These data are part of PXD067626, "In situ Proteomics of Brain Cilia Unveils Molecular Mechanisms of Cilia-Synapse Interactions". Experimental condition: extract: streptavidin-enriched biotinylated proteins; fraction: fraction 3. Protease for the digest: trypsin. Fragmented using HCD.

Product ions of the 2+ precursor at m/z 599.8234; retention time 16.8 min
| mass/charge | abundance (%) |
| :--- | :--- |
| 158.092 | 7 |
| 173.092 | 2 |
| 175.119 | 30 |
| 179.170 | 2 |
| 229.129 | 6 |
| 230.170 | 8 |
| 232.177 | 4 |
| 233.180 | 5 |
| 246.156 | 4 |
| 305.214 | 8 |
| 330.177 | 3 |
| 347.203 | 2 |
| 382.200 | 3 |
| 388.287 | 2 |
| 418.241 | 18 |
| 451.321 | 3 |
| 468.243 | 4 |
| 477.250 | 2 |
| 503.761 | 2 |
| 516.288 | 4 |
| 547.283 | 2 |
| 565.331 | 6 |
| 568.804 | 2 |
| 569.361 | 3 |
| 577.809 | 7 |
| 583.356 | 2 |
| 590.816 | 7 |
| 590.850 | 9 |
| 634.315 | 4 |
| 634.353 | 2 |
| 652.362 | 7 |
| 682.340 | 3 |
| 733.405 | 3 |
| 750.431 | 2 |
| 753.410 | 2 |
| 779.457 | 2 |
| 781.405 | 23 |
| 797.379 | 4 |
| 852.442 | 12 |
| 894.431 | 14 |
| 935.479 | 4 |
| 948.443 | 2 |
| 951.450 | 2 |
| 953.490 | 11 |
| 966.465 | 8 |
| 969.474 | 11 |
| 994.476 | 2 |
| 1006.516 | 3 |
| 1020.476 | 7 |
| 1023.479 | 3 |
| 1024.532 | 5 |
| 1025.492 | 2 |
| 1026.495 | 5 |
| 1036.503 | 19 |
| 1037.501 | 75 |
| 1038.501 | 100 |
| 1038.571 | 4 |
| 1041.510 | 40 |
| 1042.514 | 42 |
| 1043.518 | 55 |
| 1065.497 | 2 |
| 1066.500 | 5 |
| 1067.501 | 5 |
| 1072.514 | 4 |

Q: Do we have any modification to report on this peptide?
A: Yes. Modification(s): a TMTpro tag on the N-terminus.

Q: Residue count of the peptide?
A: 8 residues.

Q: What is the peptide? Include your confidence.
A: [TMTpro]-PYSEATAR
Est. probability: 0.99
Runners-up: none close

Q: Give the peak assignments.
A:
- y1-NH3, 158.09
- y1, 175.12
- y2-NH3, 229.13
- y2, 246.16
- cleaved tag, 305.21
- y3-NH3, 330.18
- y3, 347.20
- y4, 418.24
- y5, 547.28
- b2, 565.33
- precursor-H2O^2, 590.82
- y6, 634.32
- b3-H2O, 634.35
- b3, 652.36
- a4, 753.41
- b4, 781.41
- y7, 797.38
- b5, 852.44
- b6-H2O, 935.48
- b6, 953.49
- b7-H2O, 1006.52
- b7, 1024.53

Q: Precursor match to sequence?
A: The theoretical m/z is 599.8230, which gives an error of +0.7 ppm.

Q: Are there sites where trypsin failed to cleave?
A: No missed sites.

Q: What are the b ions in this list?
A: b2, b3, b4, b5, b6 and b7.

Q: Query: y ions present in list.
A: y1, y2, y3, y4, y5, y6 and y7.